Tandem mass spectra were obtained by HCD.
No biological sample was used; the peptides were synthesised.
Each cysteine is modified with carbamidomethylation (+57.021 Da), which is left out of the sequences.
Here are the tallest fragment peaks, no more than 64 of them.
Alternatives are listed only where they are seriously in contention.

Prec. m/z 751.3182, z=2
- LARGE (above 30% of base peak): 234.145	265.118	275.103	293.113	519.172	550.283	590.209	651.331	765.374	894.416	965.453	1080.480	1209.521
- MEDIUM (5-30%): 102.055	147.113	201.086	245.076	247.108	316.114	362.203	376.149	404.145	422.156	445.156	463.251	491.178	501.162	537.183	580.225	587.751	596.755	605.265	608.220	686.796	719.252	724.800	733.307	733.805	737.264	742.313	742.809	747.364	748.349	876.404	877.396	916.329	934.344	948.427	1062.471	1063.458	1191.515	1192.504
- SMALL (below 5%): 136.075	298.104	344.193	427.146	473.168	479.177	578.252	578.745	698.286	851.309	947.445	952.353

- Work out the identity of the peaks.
  147.113 → y1 +K
234.145 → y2 +S
362.203 → y3 +Q
463.251 → y4 +T
550.283 → y5 +S
651.331 → y6 +T
765.374 → y7 +N
894.416 → y8 +E
965.453 → y9 +A
1080.480 → y10 +D
1209.521 → y11 +E
605.265 → y11^2
686.796 → y12^2 +Y
293.113 → b2 +EY
422.156 → b3 +E
537.183 → b4 +D
608.220 → b5 +A
737.264 → b6 +E
851.309 → b7 +N
952.353 → b8 +T
344.193 → y3-18
747.364 → y7-18
748.349 → y7-17
876.404 → y8-18
877.396 → y8-17
947.445 → y9-18
948.427 → y9-17
1062.471 → y10-18
1063.458 → y10-17
1191.515 → y11-18
1192.504 → y11-17
596.755 → y11-17^2
275.103 → b2-18
404.145 → b3-18
519.172 → b4-18
590.209 → b5-18
719.252 → b6-18
934.344 → b8-18
102.055 → a1
265.118 → a2
580.225 → a5
742.313 → precursor-18^2
742.809 → precursor-17^2
201.086 → int(AE)
245.076 → int(ED)
298.104 → int(EDA-18)
316.114 → int(EDA)
445.156 → int(EDAE)
479.177 → int(YEDA)
136.075 → immonium Y

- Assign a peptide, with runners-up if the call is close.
  EYEDAENTSTQSK, 99%

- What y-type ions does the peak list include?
  y1, y2, y3, y4, y5, y6, y7, y8, y9, y10, y11 and y12.

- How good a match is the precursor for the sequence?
  Against the calculated m/z of 751.3181, the error is +0.2 ppm.

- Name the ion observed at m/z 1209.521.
  The ion y11 gives the peak at m/z 1209.521; it corresponds to the last 11 residues (EDAENTSTQSK), charge 1+.

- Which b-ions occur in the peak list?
  b2, b3, b4, b5, b6, b7 and b8.